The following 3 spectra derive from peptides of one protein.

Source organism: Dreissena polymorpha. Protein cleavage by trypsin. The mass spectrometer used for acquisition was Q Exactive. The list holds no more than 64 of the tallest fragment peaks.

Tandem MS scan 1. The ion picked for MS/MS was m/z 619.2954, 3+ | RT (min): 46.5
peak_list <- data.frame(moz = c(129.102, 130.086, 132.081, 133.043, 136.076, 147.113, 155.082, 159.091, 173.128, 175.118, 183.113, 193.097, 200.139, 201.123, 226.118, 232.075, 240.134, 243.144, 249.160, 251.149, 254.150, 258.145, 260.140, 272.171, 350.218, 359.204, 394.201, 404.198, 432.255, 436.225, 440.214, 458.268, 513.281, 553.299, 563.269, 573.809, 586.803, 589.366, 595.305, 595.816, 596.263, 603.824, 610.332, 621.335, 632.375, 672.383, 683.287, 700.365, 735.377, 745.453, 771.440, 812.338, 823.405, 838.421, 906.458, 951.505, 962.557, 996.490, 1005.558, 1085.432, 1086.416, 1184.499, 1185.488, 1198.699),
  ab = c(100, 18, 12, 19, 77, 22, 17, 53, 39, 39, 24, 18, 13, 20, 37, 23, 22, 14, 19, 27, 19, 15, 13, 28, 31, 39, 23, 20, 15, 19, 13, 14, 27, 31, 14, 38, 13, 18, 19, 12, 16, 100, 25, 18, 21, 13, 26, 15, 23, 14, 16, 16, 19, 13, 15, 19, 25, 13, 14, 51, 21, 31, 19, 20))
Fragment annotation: {"y(1) +R": 175.118, "y(3) +PS": 359.204, "y(4) +V": 458.268, "y(5) +Y": 621.335, "y(6) +N": 735.377, "b(2) +IH": 251.149, "b(3) +V": 350.218, "b(4) +Y": 513.281, "b(5) +P": 610.332, "imm C(cam)": 133.043, "imm Y": 136.076}
Interpretation: IHVYPYC[Carbamidomethyl]STNYVPSR, probability 0.99

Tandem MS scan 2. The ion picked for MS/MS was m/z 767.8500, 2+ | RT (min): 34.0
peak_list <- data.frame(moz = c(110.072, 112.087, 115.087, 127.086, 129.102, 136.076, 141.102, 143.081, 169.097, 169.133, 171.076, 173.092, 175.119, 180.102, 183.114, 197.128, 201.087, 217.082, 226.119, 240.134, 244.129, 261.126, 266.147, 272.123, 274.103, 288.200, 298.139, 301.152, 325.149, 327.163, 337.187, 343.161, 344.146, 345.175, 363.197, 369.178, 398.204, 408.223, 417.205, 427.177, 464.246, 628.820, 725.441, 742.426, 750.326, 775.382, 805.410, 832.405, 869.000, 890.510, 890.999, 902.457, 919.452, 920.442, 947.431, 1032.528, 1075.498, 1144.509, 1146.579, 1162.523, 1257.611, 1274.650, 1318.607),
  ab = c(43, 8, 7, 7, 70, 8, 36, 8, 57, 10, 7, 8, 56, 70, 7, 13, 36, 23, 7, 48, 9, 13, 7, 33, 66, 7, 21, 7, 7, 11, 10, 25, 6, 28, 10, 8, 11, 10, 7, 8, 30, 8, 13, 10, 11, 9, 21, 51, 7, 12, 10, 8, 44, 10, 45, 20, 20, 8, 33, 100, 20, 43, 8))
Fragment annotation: {"y(1) +R": 175.119, "y(2) +L": 288.200, "y(6)": 775.382, "y(7) +G": 832.405, "y(8) +D": 947.431, "y(9) +Q": 1075.498, "y(10) +S": 1162.523, "y(12) +GV": 1318.607, "b(2) +TD": 217.082, "b(3) +G": 274.103, "y(10)-H2O": 1144.509, "int GVS-H2O": 226.119, "int GVS": 244.129, "int DGV": 272.123, "imm R-NH3": 112.087}
Interpretation: TDGVSQDGNC[Carbamidomethyl]NVLR, probability 0.99

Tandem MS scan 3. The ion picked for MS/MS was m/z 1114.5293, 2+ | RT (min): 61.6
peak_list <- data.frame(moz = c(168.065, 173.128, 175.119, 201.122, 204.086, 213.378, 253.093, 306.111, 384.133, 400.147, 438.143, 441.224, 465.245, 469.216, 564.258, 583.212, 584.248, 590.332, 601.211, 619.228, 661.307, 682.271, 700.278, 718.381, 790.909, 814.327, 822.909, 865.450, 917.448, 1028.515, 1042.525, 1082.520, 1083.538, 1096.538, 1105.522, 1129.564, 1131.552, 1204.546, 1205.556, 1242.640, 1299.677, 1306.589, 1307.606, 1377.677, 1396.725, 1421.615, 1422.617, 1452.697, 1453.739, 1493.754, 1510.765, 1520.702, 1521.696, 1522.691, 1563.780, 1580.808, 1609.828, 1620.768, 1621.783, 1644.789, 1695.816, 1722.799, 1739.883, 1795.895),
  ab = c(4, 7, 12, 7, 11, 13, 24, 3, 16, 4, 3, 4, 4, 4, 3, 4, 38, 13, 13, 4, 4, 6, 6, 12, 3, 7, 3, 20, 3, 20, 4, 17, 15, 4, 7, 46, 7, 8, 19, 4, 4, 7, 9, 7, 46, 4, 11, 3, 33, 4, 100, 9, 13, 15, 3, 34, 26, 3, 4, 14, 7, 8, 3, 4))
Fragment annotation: {"y(1) +R": 175.119, "y(5)": 590.332, "y(6) +Q": 718.381, "y(7) +F": 865.450, "y(8) +Y": 1028.515, "y(9) +T": 1129.564, "y(10) +I": 1242.640, "y(11) +G": 1299.677, "y(12) +P": 1396.725, "y(13) +G": 1453.739, "y(14) +G": 1510.765, "y(15) +V": 1609.828, "y(17) +GE": 1795.895, "b(8)": 619.228, "y(14)-NH3": 1493.754, "b(8)-H2O": 601.211, "b(9)-H2O": 700.278, "b(11)-H2O": 814.327, "prec-H2O^2": 1105.522}
Interpretation: GGSSGSGEVGGPGITYFQSNTIR, probability 0.99
Another precursor seems to contribute: SM[Oxidation]ASITVVDTPGFQNPATC[Carbamidomethyl]GR (2+, m/z 1113.02): b(3) 306.111, y(5) 564.258, y(6) 661.307, y(11) 1204.546

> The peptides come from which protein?
F5/8 type C domain-containing protein (DPMN_003957, A0A9D4MPW6).